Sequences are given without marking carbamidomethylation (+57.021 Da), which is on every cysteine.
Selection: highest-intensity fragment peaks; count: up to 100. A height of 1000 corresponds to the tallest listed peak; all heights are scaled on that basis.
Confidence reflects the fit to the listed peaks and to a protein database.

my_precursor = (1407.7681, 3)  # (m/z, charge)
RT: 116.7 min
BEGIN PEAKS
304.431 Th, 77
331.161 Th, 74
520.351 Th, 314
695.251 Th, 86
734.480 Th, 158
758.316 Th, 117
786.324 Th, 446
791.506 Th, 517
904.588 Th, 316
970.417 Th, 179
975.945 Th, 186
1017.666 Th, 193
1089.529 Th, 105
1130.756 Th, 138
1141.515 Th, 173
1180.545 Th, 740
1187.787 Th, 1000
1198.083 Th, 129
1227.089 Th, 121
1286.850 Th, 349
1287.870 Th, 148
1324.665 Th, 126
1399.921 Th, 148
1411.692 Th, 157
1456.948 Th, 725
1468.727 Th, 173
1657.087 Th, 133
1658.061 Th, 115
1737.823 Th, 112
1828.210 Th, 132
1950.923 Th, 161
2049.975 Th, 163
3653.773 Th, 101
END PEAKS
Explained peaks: 520.35 y4, 734.48 y6, 791.51 y7, 904.59 y8, 1017.67 y9, 1130.76 y10, 1187.79 y11, 1286.85 y12, 1399.92 y13, 1456.95 y14, 1657.09 y16, 786.32 b6, 970.42 b8, 1180.55 b10, 1950.92 b17, 975.95 b17^2, 2049.98 b18
Call: HWEFDAPSPLPETTENVVCALGLTVGLVGIIIGTIFIIK as its M+1 isotope, probability 0.90
Modifications: only the fixed ones; Chemical formula: C197H311N45O55S; Calculated monoisotopic mass: 4219.2643 Da; Taxon: Homo sapiens; Measured neutral mass: 4220.282 Da (M+1 peak)

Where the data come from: Sample source (organism): Homo sapiens. Recorded for this sample: material: lung tissue; clinical group: lung adenocarcinoma tumor; method: nanoLC-MS/MS, Q Exactive Plus, data-dependent, label-free. Digestion: trypsin. The data were collected using HCD fragmentation.